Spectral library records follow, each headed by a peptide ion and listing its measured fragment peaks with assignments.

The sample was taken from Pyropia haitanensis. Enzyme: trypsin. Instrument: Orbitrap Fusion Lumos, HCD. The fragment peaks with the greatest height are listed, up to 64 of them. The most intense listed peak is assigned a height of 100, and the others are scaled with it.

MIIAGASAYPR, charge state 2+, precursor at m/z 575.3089
112.087 <2> [imm(R-NH3)]
122.548 <2>
143.819 <3>
152.973 <2>
157.107 <2>
157.134 <6> [IA-CO internal]
158.093 <7> [y1-NH3]
159.076 <6> [AS internal]
159.111 <2>
165.004 <5>
172.115 <14>
175.119 <44> [y1]
178.218 <10>
182.766 <2>
185.093 <3>
185.129 <6> [IA internal]
197.127 <2>
199.181 <3>
217.090 <4>
217.137 <100> [a2]
219.128 <3>
227.180 <2>
242.152 <3> [IAG internal]
245.132 <51> [b2]
245.185 <2>
255.146 <11> [y2-NH3]
271.176 <17>
272.175 <10> [y2]
288.121 <26>
288.204 <93>
303.179 <3>
358.218 <11> [b3]
373.201 <3>
400.215 <3>
401.205 <13>
418.216 <3> [y3-NH3]
422.204 <3>
435.231 <5> [y3]
477.274 <8>
505.663 <3>
506.274 <7> [y4]
514.278 <3>
531.291 <29>
540.282 <5>
541.271 <4>
544.713 <3>
553.202 <3>
554.716 <6>
557.306 <11> [b6]
558.291 <32>
593.306 <18> [y5]
598.369 <5>
618.340 <3>
664.341 <14> [y6]
721.364 <83> [y7]
721.588 <3>
792.401 <98> [y8]
792.661 <2>
905.484 <82> [y9]
921.470 <5>
964.547 <3>
985.469 <4>
1018.533 <5>
1154.654 <3>
ID confidence: very high

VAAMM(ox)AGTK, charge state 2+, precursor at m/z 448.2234
104.051 <4> [imm(M)]
110.071 <6>
112.511 <3>
113.418 <3>
115.087 <5>
127.087 <5>
129.102 <12> [y1-H2O]
130.086 <4> [y1-NH3]
131.081 <13> [GT-CO internal]
136.076 <33>
143.118 <90> [a2]
147.113 <15> [y1]
149.045 <9>
151.043 <5>
159.076 <5> [GT internal]
167.055 <9>
171.112 <77> [b2]
173.126 <5>
175.089 <6> [AM-CO internal]
175.119 <11>
178.221 <17>
203.085 <9> [AM internal]
204.132 <5>
225.048 <5>
242.149 <10> [b3]
248.161 <10> [y2]
258.152 <5>
258.637 <12>
274.125 <8> [AAM internal]
287.151 <6>
305.183 <20> [y3]
334.131 <6>
342.020 <8>
343.017 <10>
344.016 <13>
360.028 <18>
361.028 <32>
362.028 <54>
363.026 <16>
374.204 <7>
377.146 <5>
379.215 <8>
388.261 <6>
392.216 <41>
432.084 <5>
523.258 <38> [y5]
553.273 <12>
554.282 <17>
573.295 <21>
624.316 <9>
625.317 <20>
654.299 <37> [y6]
707.322 <12> [y7-H2O]
723.382 <8>
724.387 <26>
725.339 <100> [y7]
736.363 <15>
737.345 <8>
778.380 <10>
796.375 <70> [y8]
825.398 <8>
ID confidence: high

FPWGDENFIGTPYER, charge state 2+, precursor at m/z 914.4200
152.852 <11>
159.092 <31> [imm(W)]
169.130 <13>
173.092 <12>
175.089 <22>
175.119 <55> [y1]
178.205 <24>
178.243 <75>
204.528 <12>
217.133 <24> [a2]
239.533 <14>
244.088 <14>
245.132 <19> [b2]
256.150 <22>
284.137 <19>
375.208 <19>
464.219 <42>
564.279 <55> [y4]
585.246 <27> [b5-H2O]
722.348 <64> [y6]
749.330 <59>
782.343 <15>
835.419 <50> [y7]
840.900 <22> [y14^2]
841.382 <26>
848.917 <28>
857.366 <78>
892.875 <20>
982.524 <31>
985.004 <31>
1073.530 <20>
1077.530 <41>
1096.540 <21> [y9]
1097.517 <23>
1134.068 <23>
1134.584 <26>
1225.580 <20> [y10]
1340.617 <22> [y11]
1397.641 <100> [y12]
1398.614 <54>
1583.711 <82> [y13]
ID confidence: very high

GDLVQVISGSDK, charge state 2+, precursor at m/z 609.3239
120.082 <5>
129.102 <11> [y1-H2O]
145.095 <5>
147.112 <8> [y1]
178.210 <11>
178.246 <10>
183.149 <19>
185.167 <4>
204.133 <12>
211.144 <13>
221.084 <14>
239.097 <15>
281.053 <6>
285.012 <10>
286.141 <22> [b3]
294.179 <5>
299.063 <15>
355.072 <100>
415.042 <11>
490.211 <6>
493.232 <18> [y5]
503.768 <21>
552.295 <85>
606.308 <19> [y6]
672.274 <7>
690.298 <6>
705.384 <20> [y7]
795.428 <7> [b8-NH3]
816.415 <13> [y8-NH3]
833.438 <23> [y8]
834.410 <7>
848.475 <11>
900.415 <9>
909.469 <7>
910.464 <7>
932.488 <7> [y9]
933.483 <8> [y9 iso1]
957.468 <6>
1006.528 <65>
1008.514 <15>
ID confidence: very high

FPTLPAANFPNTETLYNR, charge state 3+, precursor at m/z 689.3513
169.098 <5> [PA internal]
175.119 <15> [y1]
178.218 <10>
181.097 <7>
212.103 <25> [PN internal]
217.134 <7> [a2]
240.134 <9> [PAA internal]
245.129 <9> [b2]
272.138 <6> [y2-NH3]
289.162 <10> [y2]
294.183 <11> [PTL-H2O internal]
295.142 <7> [PNT-H2O internal]
312.193 <6> [PTL internal]
313.152 <8> [PNT internal]
328.166 <12> [b3-H2O]
346.178 <14> [b3]
354.178 <19> [PAAN internal]
431.265 <10> [a4]
435.207 <6> [y3-NH3]
441.251 <12> [b4-H2O]
442.216 <5>
452.228 <37> [y3]
456.228 <7>
459.264 <14> [b4]
473.252 <10>
480.274 <5>
484.225 <10>
501.250 <25> [PAANF internal]
545.271 <16> [y9-H2O^2]
545.773 <20> [y9-NH3^2]
554.279 <22> [y9^2]
565.313 <28> [y4]
627.351 <20> [b6]
628.342 <23>
631.298 <6>
648.329 <11>
666.362 <79> [y5]
680.369 <6>
698.391 <20> [b7]
699.376 <9>
777.388 <14> [y6-H2O]
784.434 <9> [a8]
794.425 <10> [b8-H2O]
795.406 <58> [y6]
797.399 <7>
812.434 <47> [b8]
814.416 <5>
878.445 <8> [y7-H2O]
896.451 <55> [y7]
914.473 <6>
931.495 <8>
936.452 <6>
941.497 <8> [b9-H2O]
942.473 <13> [b9-NH3]
959.505 <23> [b9]
992.487 <17> [y8-H2O]
993.475 <25> [y8-NH3]
1010.494 <53> [y8]
1072.520 <6>
1089.538 <33> [y9-H2O]
1090.528 <46> [y9-NH3]
1107.547 <100> [y9]
1136.538 <6>
1254.607 <5> [y10]
ID confidence: very high

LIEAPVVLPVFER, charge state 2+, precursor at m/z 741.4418
169.133 <12> [PV-CO internal]
175.118 <12> [y1]
178.206 <37>
178.245 <51>
187.145 <34>
197.127 <9> [PV internal]
199.180 <49> [a2]
215.138 <23>
216.054 <7>
227.175 <25> [b2]
356.219 <22> [b3]
365.147 <13>
647.351 <31> [y5]
724.331 <14>
767.407 <20>
768.421 <16>
838.439 <23>
859.521 <22> [y7]
860.496 <10>
951.516 <12>
958.602 <14>
959.551 <12>
1055.633 <100> [y9]
1126.684 <14> [y10]
1127.667 <18>
1255.684 <21> [y11]
1256.713 <20>
ID confidence: very high